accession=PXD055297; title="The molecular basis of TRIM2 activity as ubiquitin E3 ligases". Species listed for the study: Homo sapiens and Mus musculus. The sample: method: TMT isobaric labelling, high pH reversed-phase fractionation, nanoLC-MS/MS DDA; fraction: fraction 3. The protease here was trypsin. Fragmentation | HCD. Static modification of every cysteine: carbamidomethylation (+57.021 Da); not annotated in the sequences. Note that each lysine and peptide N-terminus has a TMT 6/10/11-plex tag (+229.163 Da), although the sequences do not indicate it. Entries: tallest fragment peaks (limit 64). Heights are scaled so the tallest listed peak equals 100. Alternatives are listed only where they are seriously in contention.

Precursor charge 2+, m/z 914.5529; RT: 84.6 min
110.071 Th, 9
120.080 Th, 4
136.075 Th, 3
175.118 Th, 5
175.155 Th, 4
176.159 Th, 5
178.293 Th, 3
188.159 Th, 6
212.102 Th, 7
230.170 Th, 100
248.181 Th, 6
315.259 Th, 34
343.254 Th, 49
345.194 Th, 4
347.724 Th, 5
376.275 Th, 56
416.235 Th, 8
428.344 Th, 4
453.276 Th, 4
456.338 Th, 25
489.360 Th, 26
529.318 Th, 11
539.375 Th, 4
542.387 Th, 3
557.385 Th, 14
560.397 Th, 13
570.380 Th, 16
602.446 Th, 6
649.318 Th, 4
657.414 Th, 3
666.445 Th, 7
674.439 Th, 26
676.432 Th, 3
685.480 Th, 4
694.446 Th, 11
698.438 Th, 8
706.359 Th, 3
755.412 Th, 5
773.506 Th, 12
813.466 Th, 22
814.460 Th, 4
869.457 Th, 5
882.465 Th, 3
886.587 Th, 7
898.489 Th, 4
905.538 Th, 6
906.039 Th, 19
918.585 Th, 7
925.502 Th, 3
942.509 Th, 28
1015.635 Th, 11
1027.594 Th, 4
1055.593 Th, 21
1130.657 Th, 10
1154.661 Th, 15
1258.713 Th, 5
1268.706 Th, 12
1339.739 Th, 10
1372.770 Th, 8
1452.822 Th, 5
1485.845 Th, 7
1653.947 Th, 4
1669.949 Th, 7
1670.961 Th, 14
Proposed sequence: ILNQDELVNALK
Estimated confidence: very high
Modified residues: only the fixed ones
Theoretical neutral mass: 1827.0871 Da
Intensity explained: 75%
Bonds covered: 11 of 11
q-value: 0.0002
Protein match: EGF domain-specific O-linked N-acetylglucosamine transferase (Eogt, Q8BYW9)
Organism: Mus musculus
Neutral mass: 1827.091 Da
Order not shown by the fragments: none
Ions assigned:
tag ion	230.170
a1	315.259
b1	343.254
y1	376.275
a2	428.344
b2	456.338
y2	489.360
a3	542.387
y3	560.397
b3	570.380
y4-NH3	657.414
y4	674.439
b4	698.438
y5	773.506
b5	813.466
y6	886.587
p-H2O++	905.538
p-NH3++	906.039
b6	942.509
y7	1015.635
a7	1027.594
b7	1055.593
y8	1130.657
b8	1154.661
y9	1258.713
b9	1268.706
b10	1339.739
y10	1372.770
b11	1452.822
y11	1485.845